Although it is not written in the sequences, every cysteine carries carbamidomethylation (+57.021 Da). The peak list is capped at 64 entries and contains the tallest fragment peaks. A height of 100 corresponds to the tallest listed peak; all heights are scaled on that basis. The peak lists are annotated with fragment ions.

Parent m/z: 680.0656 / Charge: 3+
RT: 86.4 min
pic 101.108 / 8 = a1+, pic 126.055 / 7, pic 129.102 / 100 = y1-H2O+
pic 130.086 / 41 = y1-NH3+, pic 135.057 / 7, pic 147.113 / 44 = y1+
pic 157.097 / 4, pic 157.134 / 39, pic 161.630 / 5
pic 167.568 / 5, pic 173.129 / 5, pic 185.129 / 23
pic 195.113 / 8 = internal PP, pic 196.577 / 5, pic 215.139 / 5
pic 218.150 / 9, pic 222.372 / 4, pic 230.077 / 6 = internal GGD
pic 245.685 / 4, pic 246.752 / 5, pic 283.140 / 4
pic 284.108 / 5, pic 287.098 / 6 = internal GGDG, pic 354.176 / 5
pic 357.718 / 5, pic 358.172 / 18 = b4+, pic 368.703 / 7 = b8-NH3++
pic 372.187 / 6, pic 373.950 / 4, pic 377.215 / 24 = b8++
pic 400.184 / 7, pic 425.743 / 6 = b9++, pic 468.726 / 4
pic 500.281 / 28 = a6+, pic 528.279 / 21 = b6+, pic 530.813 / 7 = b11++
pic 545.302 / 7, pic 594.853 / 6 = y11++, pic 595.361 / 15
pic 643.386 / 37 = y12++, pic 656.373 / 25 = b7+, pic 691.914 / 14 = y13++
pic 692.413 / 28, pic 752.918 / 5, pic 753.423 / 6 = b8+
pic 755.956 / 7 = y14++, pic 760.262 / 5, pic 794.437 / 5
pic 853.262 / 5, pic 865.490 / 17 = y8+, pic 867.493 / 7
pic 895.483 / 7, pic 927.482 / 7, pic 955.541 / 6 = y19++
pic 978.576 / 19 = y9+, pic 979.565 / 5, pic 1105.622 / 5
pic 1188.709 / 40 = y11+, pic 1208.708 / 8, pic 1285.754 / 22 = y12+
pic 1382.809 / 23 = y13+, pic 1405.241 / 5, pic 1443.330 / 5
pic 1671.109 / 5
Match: KGGDGIKPPPIIGRFGTSLK
Chance of being right: 90%
Molecular formula: C93H156N26O25
Calculated monoisotopic mass: 2037.1735 Da
Precursor error: +0.7 ppm
Bonds covered: 9 of 19
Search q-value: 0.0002
Source protein: Obg-like ATPase 1 (Ola1, Q9CZ30)
Protein positions: 5-24
Organism: Mus musculus

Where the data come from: The sample derives from Mus musculus. Conditions of this sample: fraction: SAX fraction pH 11. Proteolysis was carried out with trypsin. Peptides were fragmented with HCD.